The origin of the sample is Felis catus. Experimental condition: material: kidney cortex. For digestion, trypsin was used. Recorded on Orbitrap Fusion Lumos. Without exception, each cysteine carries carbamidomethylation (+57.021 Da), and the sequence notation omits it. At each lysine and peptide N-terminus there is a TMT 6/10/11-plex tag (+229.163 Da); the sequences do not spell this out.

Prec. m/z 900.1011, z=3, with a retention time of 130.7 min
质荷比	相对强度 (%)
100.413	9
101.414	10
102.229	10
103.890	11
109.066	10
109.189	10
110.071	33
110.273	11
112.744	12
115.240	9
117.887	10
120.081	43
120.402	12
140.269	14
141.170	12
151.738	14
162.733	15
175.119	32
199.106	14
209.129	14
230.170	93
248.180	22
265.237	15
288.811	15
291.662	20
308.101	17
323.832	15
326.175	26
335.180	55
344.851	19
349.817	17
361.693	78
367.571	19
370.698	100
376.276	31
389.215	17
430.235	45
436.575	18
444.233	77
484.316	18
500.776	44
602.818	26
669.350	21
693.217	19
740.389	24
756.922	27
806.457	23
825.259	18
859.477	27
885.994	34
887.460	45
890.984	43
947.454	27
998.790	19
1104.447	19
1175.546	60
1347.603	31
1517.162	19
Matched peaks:
ion	m/z
y1 +R	175.119
y3 +VD	389.215
y8	947.454
y12	1175.546
y14 +GD	1347.603
b3^2 +TNH	291.662
b4 +S	669.350
b4^2	335.180
b5 +A	740.389
b5^2	370.698
b6 +F	887.460
b6^2	444.233
b7^2 +L	500.776
b9^2 +FG	602.818
b4-H2O^2	326.175
b5-H2O^2	361.693
internal-PT	199.106
immonium H	110.071
immonium F	120.081
cleaved tag	230.170
Top hit: TNHSAFLFGFGDGGGGPTQTMVDR
Confidence in the match: strong, 90%
PTMs: only the fixed ones
Elemental formula: C115[13C]4H177N32[15N]O37S
Bonds covered: 11 of 23
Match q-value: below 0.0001
Protein: Mannosidase alpha class 2C member 1 (MAN2C1, A0ABI7ZXG2)
Species: Felis catus
Precursor neutral mass: 2697.281 Da